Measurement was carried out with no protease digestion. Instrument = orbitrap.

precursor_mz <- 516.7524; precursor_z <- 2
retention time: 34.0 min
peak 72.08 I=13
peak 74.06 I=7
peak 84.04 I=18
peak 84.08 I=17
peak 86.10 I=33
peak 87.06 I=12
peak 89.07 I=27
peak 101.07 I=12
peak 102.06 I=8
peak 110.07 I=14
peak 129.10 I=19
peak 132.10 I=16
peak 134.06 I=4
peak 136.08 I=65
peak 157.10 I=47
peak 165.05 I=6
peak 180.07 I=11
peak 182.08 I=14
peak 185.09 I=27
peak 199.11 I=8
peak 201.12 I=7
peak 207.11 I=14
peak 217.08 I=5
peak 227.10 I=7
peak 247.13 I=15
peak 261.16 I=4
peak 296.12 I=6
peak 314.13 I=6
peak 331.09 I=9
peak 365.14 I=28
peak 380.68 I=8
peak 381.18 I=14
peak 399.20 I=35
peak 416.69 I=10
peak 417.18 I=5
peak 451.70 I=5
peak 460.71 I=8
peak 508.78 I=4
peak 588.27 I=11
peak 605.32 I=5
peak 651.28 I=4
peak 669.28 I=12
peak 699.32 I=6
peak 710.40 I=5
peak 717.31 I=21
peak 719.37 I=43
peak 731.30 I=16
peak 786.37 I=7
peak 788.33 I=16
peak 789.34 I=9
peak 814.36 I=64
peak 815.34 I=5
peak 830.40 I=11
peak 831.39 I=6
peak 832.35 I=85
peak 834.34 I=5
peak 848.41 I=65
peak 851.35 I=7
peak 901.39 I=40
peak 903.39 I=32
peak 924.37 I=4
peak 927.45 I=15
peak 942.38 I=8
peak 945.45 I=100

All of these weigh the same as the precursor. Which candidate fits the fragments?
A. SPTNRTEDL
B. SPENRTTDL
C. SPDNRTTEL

SPENRTTDL, labeled B. b and y ions matched in the spectrum: 7 for A, 10 for B and 5 for C.

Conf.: 99%
Ions assigned:
m/z 132.10: y1
m/z 247.13: y2
m/z 605.32: y5
m/z 719.37: y6
m/z 848.41: y7
m/z 945.45: y8
m/z 185.09: b2
m/z 314.13: b3
m/z 786.37: b7
m/z 901.39: b8
m/z 830.40: y7-H2O
m/z 831.39: y7-NH3
m/z 927.45: y8-H2O
m/z 296.12: b3-H2O
m/z 157.10: a2
m/z 74.06: immonium T
m/z 84.04: immonium E-H2O
m/z 86.10: immonium L/I
m/z 87.06: immonium N
m/z 102.06: immonium E